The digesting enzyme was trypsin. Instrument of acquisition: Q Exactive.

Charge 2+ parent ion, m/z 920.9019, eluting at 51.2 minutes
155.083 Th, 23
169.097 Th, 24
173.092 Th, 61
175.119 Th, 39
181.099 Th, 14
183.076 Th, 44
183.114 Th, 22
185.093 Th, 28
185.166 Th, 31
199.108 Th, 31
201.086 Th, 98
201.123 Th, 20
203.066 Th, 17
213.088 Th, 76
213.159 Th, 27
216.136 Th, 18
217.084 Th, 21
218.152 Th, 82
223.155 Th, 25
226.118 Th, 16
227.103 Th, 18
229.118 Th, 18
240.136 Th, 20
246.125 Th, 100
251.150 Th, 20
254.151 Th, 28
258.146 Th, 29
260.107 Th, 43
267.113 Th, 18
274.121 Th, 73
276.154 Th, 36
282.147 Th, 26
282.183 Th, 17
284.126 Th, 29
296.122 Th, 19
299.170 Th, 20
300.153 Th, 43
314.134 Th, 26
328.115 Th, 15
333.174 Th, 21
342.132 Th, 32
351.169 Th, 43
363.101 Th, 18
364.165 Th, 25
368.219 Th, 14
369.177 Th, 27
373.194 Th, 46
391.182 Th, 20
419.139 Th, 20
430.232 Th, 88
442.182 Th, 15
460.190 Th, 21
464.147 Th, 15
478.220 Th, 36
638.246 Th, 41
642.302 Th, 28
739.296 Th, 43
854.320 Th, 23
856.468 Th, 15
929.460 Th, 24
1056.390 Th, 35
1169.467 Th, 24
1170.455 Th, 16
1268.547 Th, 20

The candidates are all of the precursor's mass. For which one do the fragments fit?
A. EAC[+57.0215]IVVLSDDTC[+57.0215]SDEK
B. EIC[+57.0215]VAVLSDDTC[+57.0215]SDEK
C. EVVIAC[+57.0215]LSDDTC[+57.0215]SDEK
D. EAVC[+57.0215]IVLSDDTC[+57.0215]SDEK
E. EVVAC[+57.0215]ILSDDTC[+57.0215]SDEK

EAVC[+57.0215]IVLSDDTC[+57.0215]SDEK, labeled D.

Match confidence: very high, 99%
Fragment matches: 173.09 is a2, 183.08 is b2-H2O, 201.09 is b2, 258.15 is y2-H2O, 276.15 is y2, 282.15 is b3-H2O, 300.15 is b3, 363.10 is internal C[+57.0215]SD, 373.19 is internal VC[+57.0215]I, 391.18 is y3, 419.14 is internal SDDT, 442.18 is b4-H2O, 460.19 is b4, 464.15 is internal DTC[+57.0215]S, 478.22 is y4, 638.25 is y5, 739.30 is y6, 854.32 is y7, 1056.39 is y9, 1169.47 is y10, 1268.55 is y11